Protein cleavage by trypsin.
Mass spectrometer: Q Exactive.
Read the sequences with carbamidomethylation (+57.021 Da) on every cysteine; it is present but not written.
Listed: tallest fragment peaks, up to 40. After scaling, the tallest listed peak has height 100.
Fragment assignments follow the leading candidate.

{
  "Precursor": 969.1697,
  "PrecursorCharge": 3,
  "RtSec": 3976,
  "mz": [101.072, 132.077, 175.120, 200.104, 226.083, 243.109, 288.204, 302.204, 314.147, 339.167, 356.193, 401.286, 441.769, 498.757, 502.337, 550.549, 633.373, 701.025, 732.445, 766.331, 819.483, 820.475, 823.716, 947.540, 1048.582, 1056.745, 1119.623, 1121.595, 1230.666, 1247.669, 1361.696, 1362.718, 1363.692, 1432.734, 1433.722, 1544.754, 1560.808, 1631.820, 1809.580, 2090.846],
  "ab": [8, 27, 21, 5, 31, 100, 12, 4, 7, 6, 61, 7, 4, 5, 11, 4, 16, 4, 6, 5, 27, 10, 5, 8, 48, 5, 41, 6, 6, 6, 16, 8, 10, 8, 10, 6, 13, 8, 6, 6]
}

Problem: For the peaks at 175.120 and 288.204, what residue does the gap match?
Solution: The separation is 113.084, consistent with leucine or isoleucine (L/I) at residue mass 113.084.

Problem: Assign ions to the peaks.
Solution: 101.07 [immonium Q], 175.12 [y(1)], 200.10 [internal-AQ], 226.08 [b(2)-NH3], 243.11 [b(2)], 288.20 [y(2)], 314.15 [internal-QAN], 339.17 [b(3)-NH3], 356.19 [b(3)], 401.29 [y(3)], 502.34 [y(4)], 633.37 [y(5)], 732.45 [y(6)], 819.48 [y(7)], 947.54 [y(8)], 1048.58 [y(9)], 1119.62 [y(10)], 1230.67 [y(11)-NH3], 1247.67 [y(11)], 1361.70 [y(12)], 1432.73 [y(13)], 1544.75 [b(15)], 1560.81 [y(14)]

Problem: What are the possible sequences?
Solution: NQILTQSGTAM[Oxidation]LAQANQATQSVMTLLR
Confidence: secure, 99%
Runners-up: n/a

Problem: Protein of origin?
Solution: Flagellin (TPE_2046, S5ZW21, Treponema pedis), residues 254 to 280.

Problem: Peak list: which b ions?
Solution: b2, b3 and b15.

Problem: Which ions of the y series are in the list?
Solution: y1, y2, y3, y4, y5, y6, y7, y8, y9, y10, y11, y12, y13 and y14.